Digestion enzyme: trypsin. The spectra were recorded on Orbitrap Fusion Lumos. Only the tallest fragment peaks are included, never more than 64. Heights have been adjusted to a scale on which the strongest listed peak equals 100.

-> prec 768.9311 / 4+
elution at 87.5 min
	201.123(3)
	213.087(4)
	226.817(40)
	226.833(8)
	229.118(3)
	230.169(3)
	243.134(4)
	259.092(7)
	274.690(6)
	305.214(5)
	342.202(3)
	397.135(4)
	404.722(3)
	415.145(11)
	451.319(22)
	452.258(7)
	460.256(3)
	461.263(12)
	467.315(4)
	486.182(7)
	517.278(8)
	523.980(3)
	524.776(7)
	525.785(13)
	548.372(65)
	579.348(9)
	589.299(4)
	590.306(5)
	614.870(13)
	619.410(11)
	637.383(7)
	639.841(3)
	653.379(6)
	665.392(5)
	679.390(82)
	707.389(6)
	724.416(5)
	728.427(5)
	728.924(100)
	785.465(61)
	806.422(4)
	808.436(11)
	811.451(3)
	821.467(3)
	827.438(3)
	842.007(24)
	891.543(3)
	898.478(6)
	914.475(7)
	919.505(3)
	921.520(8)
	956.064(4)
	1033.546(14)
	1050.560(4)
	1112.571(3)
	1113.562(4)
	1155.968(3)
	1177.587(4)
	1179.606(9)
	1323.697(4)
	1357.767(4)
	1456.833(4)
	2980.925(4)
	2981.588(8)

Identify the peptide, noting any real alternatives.
- (+304.21)-RLQDLLNAEVILVEEPDSDAPK(+304.21), probability 0.99

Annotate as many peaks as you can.
  451.319 y(1)
  548.372 y(2)
  274.690 y(2)^2+
  619.410 y(3)
  821.467 y(5)
  1033.546 y(7)
  517.278 y(7)^2+
  579.348 b(7)^2+
  614.870 b(8)^2+
  1357.767 b(9)
  679.390 b(9)^2+
  1456.833 b(10)
  728.924 b(10)^2+
  785.465 b(11)^2+
  842.007 b(12)^2+
  891.543 b(13)^2+
  956.064 b(14)^2+
  914.475 y(14)-17^2+
  201.123 int DL-28
  213.087 int PD
  229.118 int DL
  259.092 int EE
  342.202 int DLL
  415.145 int PDSD
  486.182 int PDSDA
  305.214 tag ion